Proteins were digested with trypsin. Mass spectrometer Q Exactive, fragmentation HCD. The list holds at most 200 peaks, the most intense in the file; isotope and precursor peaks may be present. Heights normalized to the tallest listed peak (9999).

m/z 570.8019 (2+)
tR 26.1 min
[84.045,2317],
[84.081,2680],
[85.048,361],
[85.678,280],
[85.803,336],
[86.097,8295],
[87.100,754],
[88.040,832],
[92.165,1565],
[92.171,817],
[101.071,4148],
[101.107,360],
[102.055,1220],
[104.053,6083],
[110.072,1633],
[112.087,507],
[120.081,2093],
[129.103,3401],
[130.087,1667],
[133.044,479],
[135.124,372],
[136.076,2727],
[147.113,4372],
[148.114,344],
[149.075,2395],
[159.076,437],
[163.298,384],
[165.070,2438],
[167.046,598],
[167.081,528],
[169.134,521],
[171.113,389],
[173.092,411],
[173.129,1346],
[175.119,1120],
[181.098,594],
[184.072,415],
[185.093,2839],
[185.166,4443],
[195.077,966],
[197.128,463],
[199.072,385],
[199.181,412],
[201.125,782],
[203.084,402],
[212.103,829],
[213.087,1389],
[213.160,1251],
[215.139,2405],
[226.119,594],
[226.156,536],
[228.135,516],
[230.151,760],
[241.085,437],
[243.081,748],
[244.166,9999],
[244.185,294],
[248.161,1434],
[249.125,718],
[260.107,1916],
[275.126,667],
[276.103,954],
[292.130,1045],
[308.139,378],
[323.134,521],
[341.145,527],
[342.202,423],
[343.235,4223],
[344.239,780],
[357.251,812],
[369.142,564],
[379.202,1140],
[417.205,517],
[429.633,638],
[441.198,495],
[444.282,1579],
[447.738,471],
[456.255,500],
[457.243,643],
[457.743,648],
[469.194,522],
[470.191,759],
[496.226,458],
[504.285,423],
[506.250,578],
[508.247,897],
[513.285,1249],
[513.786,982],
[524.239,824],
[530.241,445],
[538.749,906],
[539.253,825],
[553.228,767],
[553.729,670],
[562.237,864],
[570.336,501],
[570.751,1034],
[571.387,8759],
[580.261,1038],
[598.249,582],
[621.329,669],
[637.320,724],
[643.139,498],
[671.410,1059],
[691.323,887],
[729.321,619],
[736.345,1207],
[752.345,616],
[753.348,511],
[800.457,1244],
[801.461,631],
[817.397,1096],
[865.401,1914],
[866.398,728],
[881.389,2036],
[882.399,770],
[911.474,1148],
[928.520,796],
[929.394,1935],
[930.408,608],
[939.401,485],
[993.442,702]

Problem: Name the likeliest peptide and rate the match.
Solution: DPQEQVTPVK - near certain

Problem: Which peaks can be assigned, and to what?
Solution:
147.113 → y1
343.235 → y3
444.282 → y4
671.410 → y6
800.457 → y7
928.520 → y8
513.285 → y9^2+
213.087 → b2
341.145 → b3
470.191 → b4
598.249 → b5
129.103 → y1-18
130.087 → y1-17
911.474 → y8-17
504.285 → y9-18^2+
195.077 → b2-18
323.134 → b3-18
88.040 → a1
185.093 → a2
84.045 → imm. E-18
84.081 → imm. K-17
101.071 → imm. Q
101.107 → imm. K
102.055 → imm. E
85.048 → imm. E-18 iso1
344.239 → y3 iso1
513.786 → y9^2+ iso1
801.461 → y7 iso1
Probably co-isolated: M[+15.9949]QEDIEMTK (2+), giving y2 248.161, b2 276.103, y3 379.202, y4 508.247, y5 621.329, y7 865.401